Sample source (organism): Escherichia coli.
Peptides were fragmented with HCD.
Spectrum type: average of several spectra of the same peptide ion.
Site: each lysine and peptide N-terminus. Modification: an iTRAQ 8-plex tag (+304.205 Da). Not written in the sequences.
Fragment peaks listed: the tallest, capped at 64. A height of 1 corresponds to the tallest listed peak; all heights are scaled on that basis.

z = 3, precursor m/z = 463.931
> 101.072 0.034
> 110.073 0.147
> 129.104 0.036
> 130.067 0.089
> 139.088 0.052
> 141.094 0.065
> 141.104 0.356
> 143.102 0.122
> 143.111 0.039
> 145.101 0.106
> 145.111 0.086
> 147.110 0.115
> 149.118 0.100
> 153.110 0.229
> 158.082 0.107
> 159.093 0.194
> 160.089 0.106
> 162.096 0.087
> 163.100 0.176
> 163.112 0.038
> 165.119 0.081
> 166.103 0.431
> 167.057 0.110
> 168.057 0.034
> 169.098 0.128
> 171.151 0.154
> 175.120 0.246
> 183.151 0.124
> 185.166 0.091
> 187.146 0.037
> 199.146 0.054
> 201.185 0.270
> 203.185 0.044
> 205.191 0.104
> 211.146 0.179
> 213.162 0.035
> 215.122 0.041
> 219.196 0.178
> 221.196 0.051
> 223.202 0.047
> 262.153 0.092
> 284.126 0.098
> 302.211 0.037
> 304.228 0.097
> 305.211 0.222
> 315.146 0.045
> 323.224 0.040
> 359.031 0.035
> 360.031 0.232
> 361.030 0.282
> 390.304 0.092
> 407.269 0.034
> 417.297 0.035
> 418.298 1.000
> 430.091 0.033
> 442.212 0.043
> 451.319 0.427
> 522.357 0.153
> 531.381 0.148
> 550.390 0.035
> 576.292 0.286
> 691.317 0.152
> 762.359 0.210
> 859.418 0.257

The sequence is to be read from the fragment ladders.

The precursor sits at m/z 463.931 with charge 3+, so the neutral mass is 1388.771 Da.

y series read C-terminus first; origin at water plus a proton (19.018):
y1 175.120: +156.102 = R
y2 262.153: +87.033 = S
y4 576.292: +314.139 = a gap (could be Q + W, in either order)
y5 691.317: +115.025 = D
y6 762.359: +71.042 = A
y7 859.418: +97.059 = P
From the final y ion to the full peptide (MH+): 530.36 = tentatively L/I + L/I, after taking off the terminal +304.21

Start at 1.007 (a proton) and follow the b series from the N-terminus:
b1 418.298: +417.291 = L/I with the terminal +304.21
b2 531.381: +113.083 = L/I

These steps get as far as LLPAD[314.139]SR, leaving the gaps open. L is written for L/I.

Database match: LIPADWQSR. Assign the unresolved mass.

Gap 314.139 -> WQ (314.138)
Calculated mass 1388.772 Da; observed 1388.771 Da.

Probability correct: 99%
Annotated peaks: 418.30 is b1; 576.29 is y4; 859.42 is y7; 175.12 is y1; 305.21 is whole tag; 762.36 is y6; 159.09 is Imm-W; 691.32 is y5; 531.38 is b2; 284.13 is internal-PAD; 390.30 is a1; 262.15 is y2; 101.07 is Imm-Q